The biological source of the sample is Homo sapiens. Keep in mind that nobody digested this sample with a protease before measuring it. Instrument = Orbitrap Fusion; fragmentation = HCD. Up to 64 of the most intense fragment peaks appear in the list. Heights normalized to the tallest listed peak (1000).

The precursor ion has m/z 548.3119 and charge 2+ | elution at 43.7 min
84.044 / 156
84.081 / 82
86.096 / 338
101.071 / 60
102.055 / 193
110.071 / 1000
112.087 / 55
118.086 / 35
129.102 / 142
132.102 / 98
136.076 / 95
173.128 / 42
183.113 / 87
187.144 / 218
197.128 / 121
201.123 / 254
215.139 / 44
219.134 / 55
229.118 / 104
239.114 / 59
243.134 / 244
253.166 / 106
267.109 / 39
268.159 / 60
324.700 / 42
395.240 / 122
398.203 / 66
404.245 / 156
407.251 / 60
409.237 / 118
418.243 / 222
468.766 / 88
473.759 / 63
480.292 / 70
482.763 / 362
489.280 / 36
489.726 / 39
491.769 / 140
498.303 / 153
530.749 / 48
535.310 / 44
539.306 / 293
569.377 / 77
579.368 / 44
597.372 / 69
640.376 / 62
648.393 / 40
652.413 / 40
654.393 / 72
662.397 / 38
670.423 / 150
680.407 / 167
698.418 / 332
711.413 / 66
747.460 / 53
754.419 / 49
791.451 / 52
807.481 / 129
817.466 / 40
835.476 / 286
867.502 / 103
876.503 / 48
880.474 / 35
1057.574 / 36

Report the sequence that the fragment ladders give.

A neutral mass of 1094.609 Da follows from the precursor at m/z 548.3119 with charge 2+.

y series read C-terminus first; origin at water plus a proton (19.018):
y1 132.102: +113.084 = L/I
y3 398.203: +266.101 = perhaps E + H (order unknown)
y ion 754.419: +356.216 = a stretch of undetermined residues
y ion 867.502: +113.083 = L/I
Final y -> MH+: 228.11 = perhaps D + L/I, or E + V (order unknown)

From a start of one proton (1.007), the b ions read from the N-terminal end:
b2 229.118: +228.111 = perhaps D + L/I, or E + V, or M + P (order unknown)
b4 498.303: +269.185 = perhaps L/I + R (order unknown)
b5 597.372: +99.069 = V
b6 698.418: +101.046 = T
b7 835.476: +137.058 = H
Going from the last b ion to the whole peptide (MH+ minus water): 242.13 = perhaps E + L/I, or K + N (order unknown)

b 498.303 plus y 754.419 differs from the neutral mass plus two protons by 156.10 = R
b 835.476 plus y 132.102 differs from the neutral mass plus two protons by 129.05 = E

Partial sequence: <gap 228.111>LRVTHEL. I and L are not distinguished.

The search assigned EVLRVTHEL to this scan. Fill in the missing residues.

- EV: calculated 228.111, observed 228.111
Its calculated mass is 1094.608 Da, and the precursor gives 1094.609.

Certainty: 99%
Fragment matches: Imm-E-H2O (84.044); Imm-L/I (86.096); a1 (102.055); Imm-H (110.071); Imm-R-NH3 (112.087); y1 (132.102); a2 (201.123); b2 (229.118); internal-TH (239.114); y2-H2O (243.134); internal-HE (267.109); y3 (398.203); b7-H2O^2 (409.237); b7^2 (418.243); b8-H2O^2 (473.759); b4-H2O (480.292); b8^2 (482.763); b4 (498.303); p-H2O^2 (539.306); a5 (569.377); b5 (597.372); a6 (670.423); b6-H2O (680.407); b6 (698.418); y6 (754.419); a7 (807.481); b7-H2O (817.466); b7 (835.476); y7 (867.502)
Probably co-isolated: RLHQLVETV/2 at m/z 547.82, with y1 (118.086); y2 (219.134); b3 (407.251); b4 (535.310); b5 (648.393); b6 (747.460); b7 (876.503)